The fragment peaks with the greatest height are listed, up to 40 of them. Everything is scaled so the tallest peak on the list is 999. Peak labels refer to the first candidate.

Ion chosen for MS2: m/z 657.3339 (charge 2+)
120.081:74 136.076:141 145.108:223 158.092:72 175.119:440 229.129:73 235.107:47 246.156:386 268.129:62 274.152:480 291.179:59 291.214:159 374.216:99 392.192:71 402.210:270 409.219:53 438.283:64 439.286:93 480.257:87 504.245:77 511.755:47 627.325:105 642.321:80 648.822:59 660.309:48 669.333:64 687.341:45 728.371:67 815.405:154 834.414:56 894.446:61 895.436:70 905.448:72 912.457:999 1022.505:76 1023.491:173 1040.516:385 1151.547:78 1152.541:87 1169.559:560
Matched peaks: 120.081 imm. F, 136.076 imm. Y, 145.108 whole tag, 158.092 y1-NH3, 175.119 y1, 229.129 y2-NH3, 235.107 internal AY, 246.156 y2, 274.152 b1, 374.216 a2, 392.192 y3-NH3, 402.210 b2, 409.219 y3, 480.257 y4, 504.245 internal PSTFA, 511.755 y9-H2O^2, 627.325 y5, 648.822 prec-NH3^2, 669.333 b5-H2O, 687.341 b5, 728.371 y6, 815.405 y7, 834.414 b6, 894.446 y8-H2O, 895.436 y8-NH3, 905.448 b7, 912.457 y8, 1022.505 y9-H2O, 1023.491 y9-NH3, 1040.516 y9
Top hit: [iTRAQ4plex]-EQPSTFAYAR (0.99)
Precursor mass error: -0.1 ppm; Intensity explained: 80%; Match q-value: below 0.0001; Protein match: Mitochondrial 2-oxodicarboxylate carrier (Slc25a21, Q8BZ09); Protein positions: 145-154; Species: Mus musculus

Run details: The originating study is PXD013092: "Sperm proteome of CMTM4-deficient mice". Taxon: Mus musculus. Sample conditions: material: sperm; itraq mix: Cmtm4 knockout and wild type. The proteins underwent trypsin digestion. The data come from Q Exactive.